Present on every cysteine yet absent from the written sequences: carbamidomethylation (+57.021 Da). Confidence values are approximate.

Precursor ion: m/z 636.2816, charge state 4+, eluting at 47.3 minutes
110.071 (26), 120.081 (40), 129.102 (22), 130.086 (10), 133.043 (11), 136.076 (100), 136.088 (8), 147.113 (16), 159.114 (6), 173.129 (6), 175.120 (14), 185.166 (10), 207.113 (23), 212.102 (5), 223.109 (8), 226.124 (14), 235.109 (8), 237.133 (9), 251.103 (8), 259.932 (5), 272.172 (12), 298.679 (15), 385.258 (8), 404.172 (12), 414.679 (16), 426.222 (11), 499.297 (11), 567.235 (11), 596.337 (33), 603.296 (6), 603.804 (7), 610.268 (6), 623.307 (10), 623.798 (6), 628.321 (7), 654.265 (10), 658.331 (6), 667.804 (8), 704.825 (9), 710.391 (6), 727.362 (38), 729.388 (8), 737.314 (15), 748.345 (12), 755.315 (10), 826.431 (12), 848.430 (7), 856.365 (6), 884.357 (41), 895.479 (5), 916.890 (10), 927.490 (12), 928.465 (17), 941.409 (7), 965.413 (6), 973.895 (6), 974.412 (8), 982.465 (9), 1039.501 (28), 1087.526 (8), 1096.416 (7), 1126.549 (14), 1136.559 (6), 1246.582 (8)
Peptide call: RSCYSTEYSYGTCTVMGINHR (prob. 0.99)
Modifications: only the fixed ones; Matched intensity: 49%; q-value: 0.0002; Protein: Defensin-6 (DEFA6, Q01524); Neutral mass: 2541.097 Da; Order not shown by the fragments: R1-C3, G11-T12, G17-I18, N19-H20
Ion assignments:
110.071	Imm-H
133.043	Imm-C(cam)
136.076	Imm-Y
175.120	y1
223.109	int. YS-28
251.103	int. YS
404.172	b3
426.222	y3
567.235	b4
596.337	y5
623.307	y11^2+
654.265	b5
704.825	y12^2+
727.362	y6
737.314	b6-18
748.345	y13^2+
755.315	b6
826.431	y7
856.365	a7
884.357	b7
927.490	y8
973.895	b16^2+
1087.526	y9

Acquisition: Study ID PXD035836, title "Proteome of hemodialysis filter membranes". Organism: Homo sapiens. Dialyzers rinsed with saline, adsorbed proteins eluted with chaotropic buffer; SP3 digestion with trypsin/LysC, peptide desalting; nanoLC C18 reversed phase, label-free DDA on Orbitrap Fusion Lumos or Orbitrap Exploris 480 with FAIMS (-40/-60 V), technical duplicates. Recorded for this sample: material: hemodialysis membrane eluate; clinical group: end stage renal disease; treatment: hemodialysis; extract: chaotropic buffer elution; time: day 5; method: Orbitrap Exploris 480 with FAIMS. Enzyme used for proteolysis: trypsin. Acquired with HCD fragmentation.